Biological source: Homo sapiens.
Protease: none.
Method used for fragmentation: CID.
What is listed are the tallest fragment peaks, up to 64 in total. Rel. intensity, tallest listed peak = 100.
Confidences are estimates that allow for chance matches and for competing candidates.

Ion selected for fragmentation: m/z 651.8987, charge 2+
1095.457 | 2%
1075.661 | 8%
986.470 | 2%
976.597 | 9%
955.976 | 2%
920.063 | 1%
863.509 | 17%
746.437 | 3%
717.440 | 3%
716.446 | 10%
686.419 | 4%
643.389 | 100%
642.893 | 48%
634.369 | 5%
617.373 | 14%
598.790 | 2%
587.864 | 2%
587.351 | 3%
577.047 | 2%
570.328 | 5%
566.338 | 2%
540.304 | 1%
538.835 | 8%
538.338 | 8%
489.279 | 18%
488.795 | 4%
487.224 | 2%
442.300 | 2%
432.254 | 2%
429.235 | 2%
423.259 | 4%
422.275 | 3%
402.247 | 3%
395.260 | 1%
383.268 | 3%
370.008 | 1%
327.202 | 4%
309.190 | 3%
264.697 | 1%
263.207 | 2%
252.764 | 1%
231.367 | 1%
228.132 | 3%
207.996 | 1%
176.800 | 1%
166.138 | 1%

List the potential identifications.
QVVIFVKSVQR - confident, 99%

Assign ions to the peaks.
228.132 b2, 309.190 y5²⁺, 327.202 b3, 402.247 y3, 422.275 b4-H2O, 423.259 b4-NH3, 432.254 y7²⁺, 488.795 y8²⁺, 489.279 y4, 538.338 y9²⁺, 538.835 y9²⁺+i, 570.328 b5-NH3, 587.351 b5, 587.864 y10²⁺, 617.373 y5, 642.893 prec-H2O²⁺, 643.389 prec-NH3²⁺, 686.419 b6, 716.446 y6, 863.509 y7, 976.597 y8, 1075.661 y9